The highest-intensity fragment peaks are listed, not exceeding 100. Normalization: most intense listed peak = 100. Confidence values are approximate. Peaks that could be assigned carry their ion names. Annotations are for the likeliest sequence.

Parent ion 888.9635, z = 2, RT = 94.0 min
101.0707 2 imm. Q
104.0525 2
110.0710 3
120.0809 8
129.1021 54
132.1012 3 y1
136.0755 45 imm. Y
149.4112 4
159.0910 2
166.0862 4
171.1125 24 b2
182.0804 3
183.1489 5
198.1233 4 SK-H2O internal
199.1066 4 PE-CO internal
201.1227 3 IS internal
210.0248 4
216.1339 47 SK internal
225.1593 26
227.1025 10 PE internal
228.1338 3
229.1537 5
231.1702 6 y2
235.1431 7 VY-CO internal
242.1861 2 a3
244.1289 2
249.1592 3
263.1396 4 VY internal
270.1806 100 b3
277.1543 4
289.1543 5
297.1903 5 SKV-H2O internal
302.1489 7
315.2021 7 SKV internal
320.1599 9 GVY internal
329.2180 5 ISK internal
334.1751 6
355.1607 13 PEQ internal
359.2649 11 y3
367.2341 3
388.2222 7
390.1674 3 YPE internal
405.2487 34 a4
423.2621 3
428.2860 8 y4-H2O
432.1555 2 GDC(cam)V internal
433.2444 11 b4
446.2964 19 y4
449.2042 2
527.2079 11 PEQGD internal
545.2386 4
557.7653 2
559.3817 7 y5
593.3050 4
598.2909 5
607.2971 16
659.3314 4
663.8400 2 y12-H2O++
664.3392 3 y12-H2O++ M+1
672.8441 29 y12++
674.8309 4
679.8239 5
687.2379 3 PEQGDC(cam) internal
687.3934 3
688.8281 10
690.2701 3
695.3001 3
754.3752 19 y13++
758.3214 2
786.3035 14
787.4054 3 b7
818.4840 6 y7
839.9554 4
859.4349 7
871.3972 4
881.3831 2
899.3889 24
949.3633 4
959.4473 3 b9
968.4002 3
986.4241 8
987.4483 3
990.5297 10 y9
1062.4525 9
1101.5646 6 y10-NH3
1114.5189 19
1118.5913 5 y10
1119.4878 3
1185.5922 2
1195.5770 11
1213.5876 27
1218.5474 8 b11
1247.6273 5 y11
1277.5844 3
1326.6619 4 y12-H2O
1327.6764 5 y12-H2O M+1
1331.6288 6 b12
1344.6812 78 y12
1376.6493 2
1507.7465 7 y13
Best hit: IGVYPEQGDC(cam)VISKVL 0.99
Molecular formula: C79H129N19O25S
Theoretical neutral mass: 1775.9128 Da
Bond coverage: 12 of 15
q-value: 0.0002
Source protein: Structural maintenance of chromosomes protein 1A (SMC1A, Q14683)
Protein positions: 1201-1216
Organism: Homo sapiens
Order taken from the database: I1-G2, G8-D9, C10-V11

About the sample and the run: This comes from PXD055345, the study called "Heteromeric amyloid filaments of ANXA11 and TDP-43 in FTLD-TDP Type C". The sample comes from Homo sapiens. Sample conditions: material: prefrontal cortex, sarkosyl-insoluble filament extract; clinical group: FTLD-TDP type C; extract: sarkosyl-insoluble, chymotrypsin digest; fraction: 4. Digestion of the proteins employed chymotrypsin. How were the spectra acquired? On Q Exactive Plus, using HCD.